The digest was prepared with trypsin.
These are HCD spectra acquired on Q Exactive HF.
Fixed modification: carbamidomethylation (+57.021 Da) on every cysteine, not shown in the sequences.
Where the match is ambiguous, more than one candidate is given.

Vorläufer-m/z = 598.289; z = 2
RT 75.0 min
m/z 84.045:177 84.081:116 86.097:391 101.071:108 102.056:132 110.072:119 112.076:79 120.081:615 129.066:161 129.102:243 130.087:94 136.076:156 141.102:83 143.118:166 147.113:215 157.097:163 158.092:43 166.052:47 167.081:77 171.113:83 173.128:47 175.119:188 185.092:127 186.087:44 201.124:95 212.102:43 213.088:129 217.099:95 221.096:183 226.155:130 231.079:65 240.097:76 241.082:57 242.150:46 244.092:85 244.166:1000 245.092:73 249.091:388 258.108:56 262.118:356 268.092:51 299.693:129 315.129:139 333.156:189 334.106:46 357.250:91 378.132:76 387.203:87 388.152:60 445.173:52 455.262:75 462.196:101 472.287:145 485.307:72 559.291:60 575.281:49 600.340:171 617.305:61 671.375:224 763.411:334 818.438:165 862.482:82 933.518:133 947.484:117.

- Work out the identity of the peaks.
  84.045: immonium E-H2O, 84.081: immonium K-NH3, 86.097: immonium L/I, 101.071: immonium Q, 102.056: immonium E, 120.081: immonium F, 129.102: y_1-H2O, 130.087: y_1-NH3, 147.113: y_1, 185.092: b_2-CH4SO, 221.096: a_2, 226.155: y_2-H2O, 231.079: b_2-H2O, 242.150: QL internal, 244.092: DQ internal, 244.166: y_2, 249.091: b_2, 315.129: ADQ internal, 357.250: y_3, 378.132: b_3, 462.196: FADQ internal, 485.307: y_4, 600.340: y_5, 671.375: y_6, 818.438: y_7, 947.484: y_8

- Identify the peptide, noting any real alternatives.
  1) M[Oxidation]TEFADQLPK - 0.99

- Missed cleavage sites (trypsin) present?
  Zero missed sites.

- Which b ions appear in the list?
  b2 and b3.

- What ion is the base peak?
  The peak at m/z 244.166 is assigned to y_2, which represents the last 2 residues (PK), charge 1+.